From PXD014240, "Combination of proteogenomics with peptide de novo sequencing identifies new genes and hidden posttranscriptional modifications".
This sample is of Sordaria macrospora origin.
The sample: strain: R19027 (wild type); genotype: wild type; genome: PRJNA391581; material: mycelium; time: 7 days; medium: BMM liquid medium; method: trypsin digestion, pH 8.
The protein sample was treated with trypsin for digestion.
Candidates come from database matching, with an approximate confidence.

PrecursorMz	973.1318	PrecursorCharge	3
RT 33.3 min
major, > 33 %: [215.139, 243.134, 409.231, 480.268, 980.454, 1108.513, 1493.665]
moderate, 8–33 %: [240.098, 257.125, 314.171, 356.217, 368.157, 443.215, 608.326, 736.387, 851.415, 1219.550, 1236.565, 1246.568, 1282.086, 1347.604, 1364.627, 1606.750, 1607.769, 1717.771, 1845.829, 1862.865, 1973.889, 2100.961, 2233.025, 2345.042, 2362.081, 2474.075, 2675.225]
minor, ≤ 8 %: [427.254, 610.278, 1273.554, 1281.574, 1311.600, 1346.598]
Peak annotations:
409.231 y3
480.268 y4
608.326 y5
736.387 y6
851.415 y7
980.454 y8
1108.513 y9
1236.565 y10
1364.627 y11
1493.665 y12
1606.750 y13
1862.865 y15
2233.025 y18
2362.081 y19
1281.574 y21 2+
2675.225 y22
243.134 b2
356.217 b3
427.254 b4
1311.600 b11
1219.550 y10-NH3
610.278 y10-NH3 2+
1346.598 y11-H2O
1347.604 y11-NH3
1717.771 y14-NH3
1845.829 y15-NH3
1973.889 y16-NH3
2100.961 y17-H2O
2345.042 y19-NH3
2474.075 y20-NH3
215.139 a2
257.125 QQ internal
314.171 EIA internal
443.215 EIAE internal
1282.086 y21 2+ 13C
Matches:
1) LEIAEENQQQQLEQQQEDQQAPHR (prob. 99%)
Intensity explained: 94%; Backbone bonds with an ion: 17 of 23; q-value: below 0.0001; Source protein: tRNA N(3)-methylcytidine methyltransferase (SMACR_08355, A0A8S8ZM96); Organism: Sordaria macrospora; Observed mass: 2916.374 Da; Residues whose order the peaks leave open: L1-E2, N7-Q9, P22-R24